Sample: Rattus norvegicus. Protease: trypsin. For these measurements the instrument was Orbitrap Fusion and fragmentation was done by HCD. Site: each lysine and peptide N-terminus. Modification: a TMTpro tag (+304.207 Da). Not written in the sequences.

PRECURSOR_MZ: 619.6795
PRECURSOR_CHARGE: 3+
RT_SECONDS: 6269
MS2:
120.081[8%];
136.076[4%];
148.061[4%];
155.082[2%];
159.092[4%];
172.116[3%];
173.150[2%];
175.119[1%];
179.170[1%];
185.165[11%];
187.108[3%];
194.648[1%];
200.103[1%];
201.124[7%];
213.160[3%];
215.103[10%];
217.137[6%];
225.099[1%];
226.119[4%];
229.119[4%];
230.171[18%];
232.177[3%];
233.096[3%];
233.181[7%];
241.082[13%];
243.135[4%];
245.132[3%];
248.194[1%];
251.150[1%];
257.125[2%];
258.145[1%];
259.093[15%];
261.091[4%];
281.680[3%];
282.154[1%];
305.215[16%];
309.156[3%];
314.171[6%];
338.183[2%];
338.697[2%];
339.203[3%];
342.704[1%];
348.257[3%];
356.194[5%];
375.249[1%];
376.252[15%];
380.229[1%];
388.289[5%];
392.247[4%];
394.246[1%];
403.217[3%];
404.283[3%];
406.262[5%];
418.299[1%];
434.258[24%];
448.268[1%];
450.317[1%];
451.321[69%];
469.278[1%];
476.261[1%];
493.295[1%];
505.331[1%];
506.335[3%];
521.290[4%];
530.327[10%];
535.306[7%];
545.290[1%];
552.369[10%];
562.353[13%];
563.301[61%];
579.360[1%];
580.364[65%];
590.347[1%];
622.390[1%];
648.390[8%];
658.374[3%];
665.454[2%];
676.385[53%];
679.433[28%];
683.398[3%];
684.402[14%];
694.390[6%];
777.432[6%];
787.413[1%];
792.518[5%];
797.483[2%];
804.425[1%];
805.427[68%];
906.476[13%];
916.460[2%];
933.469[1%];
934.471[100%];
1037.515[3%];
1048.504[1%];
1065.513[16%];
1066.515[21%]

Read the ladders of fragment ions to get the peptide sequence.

The 3+ precursor at m/z 619.6795 corresponds to a neutral mass of 1856.017 Da.

Here is the y series, read from the C-terminus and starting from water plus a proton (19.018):
y1 451.321: +432.303 = K(+304.21)
y2 580.364: +129.043 = E
y3 679.433: +99.069 = V
y4 792.518: +113.085 = L/I
Step from the last y ion to MH+: 1064.51 = a stretch that the mass alone does not identify

b series, reading in from the N-terminus, initial value a proton (1.007):
b1 434.258: +433.251 = E with the terminal +304.21
b2 563.301: +129.043 = E
b3 676.385: +113.084 = L/I
b4 805.427: +129.042 = E
b5 934.471: +129.044 = E
b6 1065.513: +131.042 = M

This spectrum was matched to EELEEMLVEK, which has a computed mass of 1856.010 Da. The steps do not tell L from I, so the letters chosen there are not shown by the ladders.

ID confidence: firm
Labelled peaks: 185.165 = int(LV-CO), 201.124 = int(VE-CO), 213.160 = int(LV), 217.137 = int(ML-CO), 229.119 = int(VE), 233.096 = int(EM-CO), 241.082 = int(EE-H2O), 243.135 = int(EL), 245.132 = int(ML), 259.093 = int(EE), 261.091 = int(EM), 281.680 = y2-H2O++, 305.215 = cleaved tag, 406.262 = a1, 434.258 = b1, 451.321 = y1, 535.306 = a2, 545.290 = b2-H2O, 562.353 = y2-H2O, 563.301 = b2, 580.364 = y2, 648.390 = a3, 658.374 = b3-H2O, 676.385 = b3, 679.433 = y3, 777.432 = a4, 787.413 = b4-H2O, 792.518 = y4, 805.427 = b4, 906.476 = a5, 916.460 = b5-H2O, 934.471 = b5, 1037.515 = a6, 1065.513 = b6, 1066.515 = b6 iso1